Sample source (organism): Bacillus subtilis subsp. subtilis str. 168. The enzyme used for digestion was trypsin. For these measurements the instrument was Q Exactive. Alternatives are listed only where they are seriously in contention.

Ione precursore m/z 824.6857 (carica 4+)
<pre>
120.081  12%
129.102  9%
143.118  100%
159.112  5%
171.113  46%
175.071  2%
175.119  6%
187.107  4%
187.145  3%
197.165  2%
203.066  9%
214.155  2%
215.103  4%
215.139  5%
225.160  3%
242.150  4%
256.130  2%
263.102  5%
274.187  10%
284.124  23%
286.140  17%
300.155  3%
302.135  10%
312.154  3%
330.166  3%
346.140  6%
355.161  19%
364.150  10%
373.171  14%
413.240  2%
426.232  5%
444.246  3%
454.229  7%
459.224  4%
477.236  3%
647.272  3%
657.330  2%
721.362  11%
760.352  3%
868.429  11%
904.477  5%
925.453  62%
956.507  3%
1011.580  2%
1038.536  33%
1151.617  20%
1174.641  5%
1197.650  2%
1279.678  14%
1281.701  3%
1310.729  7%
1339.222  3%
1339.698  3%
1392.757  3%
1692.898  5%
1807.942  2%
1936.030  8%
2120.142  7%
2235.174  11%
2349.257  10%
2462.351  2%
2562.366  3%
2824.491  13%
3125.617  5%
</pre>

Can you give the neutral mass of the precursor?
3294.714 Da; that is (m/z − 1.00728) times 4.

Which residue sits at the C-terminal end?
Arginine (R).

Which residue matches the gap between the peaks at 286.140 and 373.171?
The spacing of 87.031 matches serine (S), whose residue mass is 87.032.

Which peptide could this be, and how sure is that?
AVDSVFDTILDALKN(+0.98)GDKIQLIGFGNFEVR - high

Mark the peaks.
y1+	175.119
y2+	274.187
y6+	721.362
y7+	868.429
y8+	925.453
y9+	1038.536
y10+	1151.617
y11+	1279.678
y12+	1392.757
y15+	1692.898
y16+	1807.942
y16++	904.477
y17+	1936.030
y19+	2120.142
y20+	2235.174
y21++	1174.641
y23+	2562.366
y23++	1281.701
y24++	1339.222
y25+	2824.491
y28+	3125.617
b2+	171.113
b3+	286.140
b4+	373.171
b4-H2O+	355.161
b5-H2O+	454.229
a2+	143.118
int. SV-CO	159.112
int. DS-CO	175.071
int. SV	187.107
int. TI-CO	187.145
int. DS	203.066
int. IQ-CO	214.155
int. VD	215.103
int. TI	215.139
int. IQ	242.150
int. FD	263.102
int. VDS-H2O	284.124
int. LDA	300.155
int. VDS	302.135
int. DTI-H2O	312.154
int. DTI	330.166
int. FDT-H2O	346.140
int. FDT	364.150
int. ILDA	413.240
int. FDTI	477.236
imm F	120.081

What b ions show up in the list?
b2, b3 and b4.

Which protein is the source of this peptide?
DNA-binding protein HU 1 (hbs, P08821), residues 24 to 53.

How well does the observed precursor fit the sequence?
The expected m/z is 824.6857, making the error 0.0 ppm.

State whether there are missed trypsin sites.
The chain stayed uncut after K14 and K18, which makes 2.